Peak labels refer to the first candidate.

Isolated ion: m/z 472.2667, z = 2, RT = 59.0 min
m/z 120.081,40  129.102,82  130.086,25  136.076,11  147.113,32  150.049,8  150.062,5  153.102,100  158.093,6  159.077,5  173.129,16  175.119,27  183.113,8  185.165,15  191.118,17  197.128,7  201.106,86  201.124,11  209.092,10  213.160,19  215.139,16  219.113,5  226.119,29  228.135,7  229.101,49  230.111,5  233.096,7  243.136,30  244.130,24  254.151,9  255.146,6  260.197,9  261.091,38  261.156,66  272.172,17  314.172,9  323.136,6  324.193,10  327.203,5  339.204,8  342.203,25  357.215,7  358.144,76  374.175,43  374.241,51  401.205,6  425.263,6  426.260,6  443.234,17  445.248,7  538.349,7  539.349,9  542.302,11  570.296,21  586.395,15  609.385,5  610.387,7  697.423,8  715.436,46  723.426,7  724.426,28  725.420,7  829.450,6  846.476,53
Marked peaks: 129.10 = y1-H2O; 130.09 = y1-NH3; 147.11 = y1; 185.17 = int(IV-CO); 201.11 = a2; 213.16 = int(IV); 215.14 = int(EI-CO); 228.14 = int(LN); 229.10 = b2; 233.10 = int(ME-CO); 243.14 = int(EI); 244.13 = y2-NH3; 261.09 = int(ME); 261.16 = y2; 324.19 = int(EIV-H2O); 327.20 = int(VLN); 342.20 = int(EIV); 357.22 = y3-NH3; 358.14 = b3; 374.18 = int(MEI); 374.24 = y3; 542.30 = a5; 570.30 = b5; 586.40 = y5; 697.42 = y6-H2O; 715.44 = y6; 829.45 = y7-NH3; 846.48 = y7
Peptide call: PMEIVLNK (confident, 99%)
Explained intensity: 64% | Bond coverage: 6 of 7 | Source protein: Hypoxia up-regulated protein 1 (Hyou1, Q9JKR6) | Protein positions: 55-62 | Protein's organism: Mus musculus | Neutral mass: 942.519 Da

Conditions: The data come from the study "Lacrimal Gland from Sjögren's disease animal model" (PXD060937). The sample originates from Mus musculus. Protein digestion was performed with trypsin. Fragmentation by HCD; spectra measured on Orbitrap Fusion ETD.